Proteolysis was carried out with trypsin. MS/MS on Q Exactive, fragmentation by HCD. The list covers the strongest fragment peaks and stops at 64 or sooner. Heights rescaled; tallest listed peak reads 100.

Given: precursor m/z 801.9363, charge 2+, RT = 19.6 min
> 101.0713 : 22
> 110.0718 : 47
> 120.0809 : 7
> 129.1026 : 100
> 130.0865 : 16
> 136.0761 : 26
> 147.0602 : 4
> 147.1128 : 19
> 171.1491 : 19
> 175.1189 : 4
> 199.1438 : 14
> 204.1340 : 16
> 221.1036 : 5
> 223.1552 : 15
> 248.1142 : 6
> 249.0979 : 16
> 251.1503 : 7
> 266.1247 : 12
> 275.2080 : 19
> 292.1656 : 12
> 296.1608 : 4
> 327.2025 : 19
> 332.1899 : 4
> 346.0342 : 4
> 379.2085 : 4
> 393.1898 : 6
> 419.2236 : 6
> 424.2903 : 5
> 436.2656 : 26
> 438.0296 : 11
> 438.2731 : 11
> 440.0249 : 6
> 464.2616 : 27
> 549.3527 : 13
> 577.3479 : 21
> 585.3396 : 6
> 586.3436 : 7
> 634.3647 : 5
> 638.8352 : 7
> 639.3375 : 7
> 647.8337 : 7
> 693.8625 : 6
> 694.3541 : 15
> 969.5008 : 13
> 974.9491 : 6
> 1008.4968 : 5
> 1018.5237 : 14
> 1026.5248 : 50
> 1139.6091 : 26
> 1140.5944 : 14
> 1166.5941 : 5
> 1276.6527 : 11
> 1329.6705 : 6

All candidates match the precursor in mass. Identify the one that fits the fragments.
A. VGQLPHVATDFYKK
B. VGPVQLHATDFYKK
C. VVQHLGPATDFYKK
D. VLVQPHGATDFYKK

C. Matched b and y fragment ions: 5 for A, 5 for B, 14 for C and 5 for D.

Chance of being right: 99%
Annotation: {"147.1128": "y1 +K", "275.2080": "y2 +K", "438.2731": "y3 +Y", "585.3396": "y4 +F", "969.5008": "y8", "1026.5248": "y9 +G", "1139.6091": "y10 +L", "638.8352": "y11^2+ +H", "199.1438": "b2 +VV", "327.2025": "b3 +Q", "464.2616": "b4 +H", "577.3479": "b5 +L", "634.3647": "b6 +G", "1018.5237": "b10", "129.1026": "y1-H2O", "130.0865": "y1-NH3", "693.8625": "y12-H2O^2+", "694.3541": "y12-NH3^2+", "171.1491": "a2", "436.2656": "a4", "549.3527": "a5", "223.1552": "int. HL-CO", "251.1503": "int. HL", "266.1247": "int. QH", "292.1656": "int. YK", "379.2085": "int. QHL", "101.0713": "Imm-Q", "110.0718": "Imm-H", "120.0809": "Imm-F", "136.0761": "Imm-Y", "639.3375": "y11^2+ M+1"}